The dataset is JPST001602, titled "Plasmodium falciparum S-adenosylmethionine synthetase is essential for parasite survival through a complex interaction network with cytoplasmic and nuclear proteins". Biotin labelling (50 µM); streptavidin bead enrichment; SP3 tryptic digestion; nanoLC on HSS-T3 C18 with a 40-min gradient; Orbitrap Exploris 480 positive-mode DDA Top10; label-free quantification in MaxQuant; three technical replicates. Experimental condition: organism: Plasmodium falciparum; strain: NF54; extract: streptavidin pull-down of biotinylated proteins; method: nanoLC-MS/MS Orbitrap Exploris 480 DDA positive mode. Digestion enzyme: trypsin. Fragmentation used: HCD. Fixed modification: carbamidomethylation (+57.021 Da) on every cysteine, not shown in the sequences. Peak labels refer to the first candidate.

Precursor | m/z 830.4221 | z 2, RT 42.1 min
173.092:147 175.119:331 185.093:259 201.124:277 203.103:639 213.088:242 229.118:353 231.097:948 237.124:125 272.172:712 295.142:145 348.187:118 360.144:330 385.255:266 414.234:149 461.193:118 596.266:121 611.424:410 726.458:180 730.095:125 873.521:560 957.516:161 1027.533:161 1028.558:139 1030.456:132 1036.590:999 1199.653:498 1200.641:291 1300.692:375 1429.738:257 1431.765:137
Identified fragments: {"y1": 175.119, "y2": 272.172, "y3": 385.255, "y5": 611.424, "y6": 726.458, "y7": 873.521, "y8": 1036.590, "y9": 1199.653, "y10": 1300.692, "y11": 1429.738, "b2": 231.097, "b3": 360.144, "b4": 461.193, "b2-18": 213.088, "a2": 203.103, "int(DL-28)": 201.124, "int(DL)": 229.118}
Top hit: TEETYYFDLLIPR, probability 99%
Modifications: none
Theoretical neutral mass: 1658.8192 Da
Cleavages seen: 10 of 12
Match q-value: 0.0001
Stretches of unproven order: T1-E2